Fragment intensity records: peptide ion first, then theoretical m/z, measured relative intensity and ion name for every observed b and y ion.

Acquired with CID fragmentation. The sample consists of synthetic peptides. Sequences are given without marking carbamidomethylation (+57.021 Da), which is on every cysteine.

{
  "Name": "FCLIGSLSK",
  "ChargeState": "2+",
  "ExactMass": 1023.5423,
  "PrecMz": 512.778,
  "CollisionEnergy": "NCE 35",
  "peaks": [[217.6341, 1, "y4 2+"], [234.1448, 2, "y2"], [308.1064, 43, "b2"], [347.2289, 2, "y3"], [421.1904, 28, "b3"], [434.2609, 4, "y4"], [491.2824, 36, "y5"], [534.2745, 9, "b4"], [591.2960, 1, "b5"], [604.3665, 40, "y6"], [717.4505, 100, "y7"], [791.4120, 2, "b7"], [877.4811, 6, "y8"], [878.4440, 2, "b8"]]
}

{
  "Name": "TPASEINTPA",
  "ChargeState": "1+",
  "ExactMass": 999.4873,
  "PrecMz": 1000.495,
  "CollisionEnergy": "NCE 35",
  "peaks": [[357.1768, 1, "b4"], [486.2195, 7, "b5"], [599.3035, 22, "b6"], [713.3464, 21, "b7"], [731.3570, 1, "y7"], [802.3941, 1, "y8"], [814.3941, 100, "b8"], [911.4469, 2, "b9"]]
}

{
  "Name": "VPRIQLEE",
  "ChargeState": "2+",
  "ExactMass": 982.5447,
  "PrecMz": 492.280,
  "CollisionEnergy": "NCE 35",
  "peaks": [[148.0604, 15, "y1"], [197.1284, 2, "b2"], [277.1030, 14, "y2"], [297.6897, 2, "b5 2+"], [353.2296, 11, "b3"], [354.2318, 12, "b6 2+"], [390.1871, 15, "y3"], [418.7531, 100, "b7 2+"], [442.7455, 26, "y7 2+"], [466.3136, 9, "b4"], [518.2457, 3, "y4"], [594.3722, 39, "b5"], [631.3297, 5, "y5"], [707.4563, 68, "b6"], [787.4308, 6, "y6"], [836.4988, 76, "b7"], [884.4836, 11, "y7"]]
}

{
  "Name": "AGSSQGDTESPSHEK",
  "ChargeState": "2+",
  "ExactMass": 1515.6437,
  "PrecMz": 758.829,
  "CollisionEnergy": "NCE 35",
  "peaks": [[276.1554, 5, "y2"], [413.2143, 11, "y3"], [431.1885, 9, "b5"], [488.2100, 4, "b6"], [500.2463, 5, "y4"], [515.2278, 2, "y9 2+"], [543.7385, 5, "y10 2+"], [597.2991, 35, "y5"], [603.2369, 15, "b7"], [607.7678, 5, "y11 2+"], [651.2839, 20, "y12 2+"], [684.3311, 45, "y6"], [685.7764, 18, "b14 2+"], [694.7999, 100, "y13 2+"], [704.2845, 13, "b8"], [723.3106, 15, "y14 2+"], [813.3737, 20, "y7"], [833.3271, 7, "b9"], [914.4214, 33, "y8"], [920.3592, 9, "b10"], [1029.4484, 16, "y9"], [1086.4698, 55, "y10"], [1104.4440, 5, "b12"], [1214.5284, 7, "y11"], [1241.5029, 9, "b13"], [1301.5604, 2, "y12"], [1370.5455, 11, "b14"], [1388.5924, 4, "y13"], [1445.6139, 2, "y14"]]
}